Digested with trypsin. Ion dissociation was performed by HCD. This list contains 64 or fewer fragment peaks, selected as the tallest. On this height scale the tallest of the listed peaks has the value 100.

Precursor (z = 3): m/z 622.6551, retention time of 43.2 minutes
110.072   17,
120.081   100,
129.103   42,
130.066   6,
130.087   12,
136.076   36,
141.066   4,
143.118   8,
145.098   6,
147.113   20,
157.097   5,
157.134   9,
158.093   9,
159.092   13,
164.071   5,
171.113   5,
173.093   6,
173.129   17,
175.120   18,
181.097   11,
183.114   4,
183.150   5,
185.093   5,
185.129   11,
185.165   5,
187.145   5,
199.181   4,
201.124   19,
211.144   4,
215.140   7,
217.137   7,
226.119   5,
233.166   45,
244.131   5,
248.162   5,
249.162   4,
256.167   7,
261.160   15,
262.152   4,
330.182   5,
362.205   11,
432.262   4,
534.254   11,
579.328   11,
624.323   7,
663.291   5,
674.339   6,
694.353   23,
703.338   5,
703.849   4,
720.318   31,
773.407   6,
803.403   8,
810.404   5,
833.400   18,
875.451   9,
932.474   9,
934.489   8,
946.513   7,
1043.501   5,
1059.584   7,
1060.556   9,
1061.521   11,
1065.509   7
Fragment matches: y1 147.113, y2 248.162, y3 362.205, y5 534.254, y6 663.291, y7 720.318, y8 833.400, y9 932.474, y10 1061.521, y13(2+) 703.338, y15(2+) 803.403, b2 261.160, b8 934.489, y1-H2O 129.103, y1-NH3 130.087, y3-NH3(2+) 173.093, y10-H2O 1043.501, b3-H2O 330.182, a2 233.166, internal LG-CO 143.118, internal LG 171.113, internal LS-CO 173.129, internal LS-H2O 183.114, internal LT-CO 187.145, internal LS 201.124, internal LT 215.140, internal DK 244.131, immonium F 120.081
Likeliest peptide: FLSLTDKEVLGEGDNTK
Confidence: near certain, 99%
Mods: none
Calculated monoisotopic mass: 1864.9418 Da
Share of listed intensity explained: 59%
Bond coverage: 11 of 16
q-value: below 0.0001
Neutral mass: 1864.943 Da